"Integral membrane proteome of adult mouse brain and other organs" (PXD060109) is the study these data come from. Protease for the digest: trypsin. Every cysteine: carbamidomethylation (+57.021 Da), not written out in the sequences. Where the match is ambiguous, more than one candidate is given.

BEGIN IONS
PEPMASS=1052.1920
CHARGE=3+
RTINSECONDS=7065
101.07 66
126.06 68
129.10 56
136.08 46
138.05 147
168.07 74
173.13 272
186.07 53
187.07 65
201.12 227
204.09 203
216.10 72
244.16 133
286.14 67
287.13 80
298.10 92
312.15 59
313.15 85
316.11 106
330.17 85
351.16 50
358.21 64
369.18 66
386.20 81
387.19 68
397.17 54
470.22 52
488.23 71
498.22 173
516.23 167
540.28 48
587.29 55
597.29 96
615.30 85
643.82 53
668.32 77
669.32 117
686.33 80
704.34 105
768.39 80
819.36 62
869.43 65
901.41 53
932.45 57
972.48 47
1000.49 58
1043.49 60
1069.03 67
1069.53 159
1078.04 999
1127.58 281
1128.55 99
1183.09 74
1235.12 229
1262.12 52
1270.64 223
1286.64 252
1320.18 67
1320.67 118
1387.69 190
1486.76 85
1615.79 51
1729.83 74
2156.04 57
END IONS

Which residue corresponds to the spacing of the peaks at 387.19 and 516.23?
Subtraction gives 129.04, which matches the residue mass of glutamate (E) (129.04).

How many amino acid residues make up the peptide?
Number of residues: 29.

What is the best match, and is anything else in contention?
SLEGEVASQVPNTLNEVTPEKLDMTNNPK, probability 99%

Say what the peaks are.
101.07 Imm-Q; 129.10 y1-H2O; 173.13 a2; 187.07 int(EG); 201.12 b2; 216.10 int(SQ); 244.16 y2; 286.14 int(GEV); 287.13 int(ASQ); 298.10 int(EGE-H2O); 312.15 b3-H2O; 313.15 int(PNT); 316.11 int(EGE); 330.17 b3; 358.21 y3; 369.18 b4-H2O; 386.20 int(VASQ); 387.19 b4; 488.23 a5; 498.22 b5-H2O; 516.23 b5; 540.28 int(PNTLN); 597.29 b6-H2O; 615.30 b6; 643.82 y11^2; 668.32 b7-H2O; 669.32 int(PNTLNE); 686.33 b7; 704.34 y6; 819.36 y7; 901.41 b9; 932.45 y8; 972.48 y17^2; 1000.49 b10; 1069.03 y19-H2O^2; 1069.53 y19-NH3^2; 1078.04 y19^2; 1127.58 y20^2; 1183.09 y21-NH3^2; 1235.12 y22^2; 1262.12 y23-NH3^2; 1270.64 y23^2; 1286.64 y11; 1320.18 y24^2; 1387.69 y12; 1486.76 y13; 1615.79 y14; 1729.83 y15

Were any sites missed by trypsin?
n = 1; after K21.

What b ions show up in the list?
b2, b3, b4, b5, b6, b7, b9 and b10.

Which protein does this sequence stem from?
Reticulon-3 (Rtn3, Q9ES97), residues 529 to 557.